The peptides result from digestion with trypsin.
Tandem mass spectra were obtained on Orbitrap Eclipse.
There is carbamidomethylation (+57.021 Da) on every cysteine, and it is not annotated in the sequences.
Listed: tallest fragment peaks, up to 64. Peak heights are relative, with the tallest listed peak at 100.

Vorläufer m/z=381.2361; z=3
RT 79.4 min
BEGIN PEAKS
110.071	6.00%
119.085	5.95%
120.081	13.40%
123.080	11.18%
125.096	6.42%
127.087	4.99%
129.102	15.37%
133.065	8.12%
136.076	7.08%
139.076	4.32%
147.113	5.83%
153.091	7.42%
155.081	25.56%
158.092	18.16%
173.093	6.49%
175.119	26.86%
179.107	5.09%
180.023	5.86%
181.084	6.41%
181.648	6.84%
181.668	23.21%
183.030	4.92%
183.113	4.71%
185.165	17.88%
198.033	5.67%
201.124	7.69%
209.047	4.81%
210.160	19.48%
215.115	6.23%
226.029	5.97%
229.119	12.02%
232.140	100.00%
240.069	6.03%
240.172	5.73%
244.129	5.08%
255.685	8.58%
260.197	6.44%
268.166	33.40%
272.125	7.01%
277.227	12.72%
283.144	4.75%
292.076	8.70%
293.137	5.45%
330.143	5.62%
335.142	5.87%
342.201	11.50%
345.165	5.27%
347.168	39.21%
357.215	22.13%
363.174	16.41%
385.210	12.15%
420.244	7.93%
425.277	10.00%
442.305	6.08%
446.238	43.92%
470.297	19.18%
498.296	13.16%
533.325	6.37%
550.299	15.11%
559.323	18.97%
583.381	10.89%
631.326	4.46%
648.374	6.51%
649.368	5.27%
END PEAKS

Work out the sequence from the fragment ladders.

For precursor m/z 381.2361 and charge 3+: neutral mass 1140.686 Da.

y series, C-terminal residue first, counted from water plus a proton (19.018):
y1 175.119: +156.101 = R
y2 232.140: +57.021 = G
y3 347.168: +115.028 = D
y4 446.238: +99.070 = V
y5 559.323: +113.085 = L/I
Subtracting the last y ion from MH+: 582.37 = an open gap

b series, N-terminal end first, starting from the mass of a proton (1.007):
b(n) 357.215: +356.208 = an open gap
b(n) 470.297: +113.082 = L/I
b(n) 583.381: +113.084 = L/I

That gives <356.208>LLLVDGR; these steps do not settle the rest. I and L are not distinguished.

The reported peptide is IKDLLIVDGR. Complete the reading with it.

Gap 356.208 -> IKD (356.206)
Total: 1140.687 Da calculated, 1140.686 Da from the precursor.

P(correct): 99%
Fragment matches: 232.140 y2 | 446.238 y4 | 347.168 y3 | 175.119 y1 | 357.215 b3 | 470.297 b4 | 559.323 y5 | 158.092 y1-NH3 | 385.210 internal-IVDG | 342.201 internal-DLL | 583.381 b5 | 272.125 internal-VDG | 215.115 y2-NH3 | 442.305 a4 | 330.143 y3-NH3